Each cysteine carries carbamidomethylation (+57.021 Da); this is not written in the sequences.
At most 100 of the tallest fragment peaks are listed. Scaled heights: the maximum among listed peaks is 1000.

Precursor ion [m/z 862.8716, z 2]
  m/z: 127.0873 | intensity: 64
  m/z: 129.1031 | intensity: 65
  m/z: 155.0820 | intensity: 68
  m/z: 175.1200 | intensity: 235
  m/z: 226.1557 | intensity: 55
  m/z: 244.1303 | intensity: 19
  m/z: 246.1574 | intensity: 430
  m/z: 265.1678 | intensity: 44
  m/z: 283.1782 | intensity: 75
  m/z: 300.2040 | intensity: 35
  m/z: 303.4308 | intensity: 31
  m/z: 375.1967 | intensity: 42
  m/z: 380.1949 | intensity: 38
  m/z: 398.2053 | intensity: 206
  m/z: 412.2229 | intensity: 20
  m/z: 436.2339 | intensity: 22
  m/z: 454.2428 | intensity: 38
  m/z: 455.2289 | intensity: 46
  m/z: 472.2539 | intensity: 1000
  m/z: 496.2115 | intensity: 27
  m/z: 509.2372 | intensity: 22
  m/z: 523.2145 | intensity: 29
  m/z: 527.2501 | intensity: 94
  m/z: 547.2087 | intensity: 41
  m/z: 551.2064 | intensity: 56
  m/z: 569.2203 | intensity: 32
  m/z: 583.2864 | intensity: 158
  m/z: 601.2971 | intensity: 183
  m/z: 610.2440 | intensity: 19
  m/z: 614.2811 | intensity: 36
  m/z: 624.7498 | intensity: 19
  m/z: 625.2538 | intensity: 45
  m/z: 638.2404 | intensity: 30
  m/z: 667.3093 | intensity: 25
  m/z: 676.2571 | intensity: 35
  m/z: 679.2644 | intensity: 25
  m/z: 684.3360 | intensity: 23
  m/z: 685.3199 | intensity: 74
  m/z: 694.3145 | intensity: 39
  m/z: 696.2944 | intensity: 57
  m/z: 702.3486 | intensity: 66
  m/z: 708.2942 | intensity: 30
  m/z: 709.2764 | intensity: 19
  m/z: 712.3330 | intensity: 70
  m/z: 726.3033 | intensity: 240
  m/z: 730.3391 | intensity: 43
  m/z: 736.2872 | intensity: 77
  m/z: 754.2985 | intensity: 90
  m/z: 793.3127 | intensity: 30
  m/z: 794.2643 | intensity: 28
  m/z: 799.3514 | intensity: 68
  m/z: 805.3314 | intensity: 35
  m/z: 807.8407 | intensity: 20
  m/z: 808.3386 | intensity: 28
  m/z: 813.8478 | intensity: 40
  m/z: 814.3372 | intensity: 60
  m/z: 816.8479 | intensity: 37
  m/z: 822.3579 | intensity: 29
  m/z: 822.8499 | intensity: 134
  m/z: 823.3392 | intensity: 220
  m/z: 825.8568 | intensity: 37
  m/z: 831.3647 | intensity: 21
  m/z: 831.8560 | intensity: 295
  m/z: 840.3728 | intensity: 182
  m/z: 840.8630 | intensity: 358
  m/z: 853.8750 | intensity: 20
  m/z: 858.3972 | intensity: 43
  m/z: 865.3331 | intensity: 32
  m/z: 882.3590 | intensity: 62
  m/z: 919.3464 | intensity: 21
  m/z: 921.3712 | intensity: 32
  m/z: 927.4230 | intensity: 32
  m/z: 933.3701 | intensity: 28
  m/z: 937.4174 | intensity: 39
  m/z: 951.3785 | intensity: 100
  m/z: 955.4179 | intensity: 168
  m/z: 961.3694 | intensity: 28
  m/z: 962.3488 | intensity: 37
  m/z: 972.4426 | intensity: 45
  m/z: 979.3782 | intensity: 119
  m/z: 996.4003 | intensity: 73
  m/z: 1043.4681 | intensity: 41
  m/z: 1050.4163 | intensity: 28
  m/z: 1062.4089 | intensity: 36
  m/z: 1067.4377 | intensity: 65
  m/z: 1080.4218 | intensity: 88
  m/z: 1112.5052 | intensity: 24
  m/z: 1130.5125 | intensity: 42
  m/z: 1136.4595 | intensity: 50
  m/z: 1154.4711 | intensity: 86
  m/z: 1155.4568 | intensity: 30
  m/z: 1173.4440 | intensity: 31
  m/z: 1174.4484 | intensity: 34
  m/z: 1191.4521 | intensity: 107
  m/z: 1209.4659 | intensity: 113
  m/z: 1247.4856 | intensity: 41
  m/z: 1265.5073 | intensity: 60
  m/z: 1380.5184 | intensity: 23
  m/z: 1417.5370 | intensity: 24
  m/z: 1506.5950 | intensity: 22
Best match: TPKDESANQEEPEAR and an aluminium ion in place of three protons (+23.958 Da), position not fixed by the fragments
Posterior probability: 90%
Source protein: Vasodilator-stimulated phosphoprotein (VASP, P50552) | Measured neutral mass: 1723.729 Da
Explained peaks:
175.1200,y1
246.1574,y2
375.1967,y3
454.2428,y4-H2O
455.2289,y4-NH3
472.2539,y4
569.2203,y10-NH3 2+
583.2864,y5-H2O
601.2971,y5
736.2872,y6-H2O
754.2985,y6
853.8750,p-H2O 2+
865.3331,y7-NH3
882.3590,y7
979.3782,y8-NH3
996.4003,y8
1050.4163,y9-NH3
1067.4377,y9
1136.4595,y10-H2O
1154.4711,y10
1265.5073,y11-H2O

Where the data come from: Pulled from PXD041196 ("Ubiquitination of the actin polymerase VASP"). Derived from Homo sapiens. Proteolysis: trypsin. The fragmentation method was HCD, and the measurements were made on Q Exactive HF.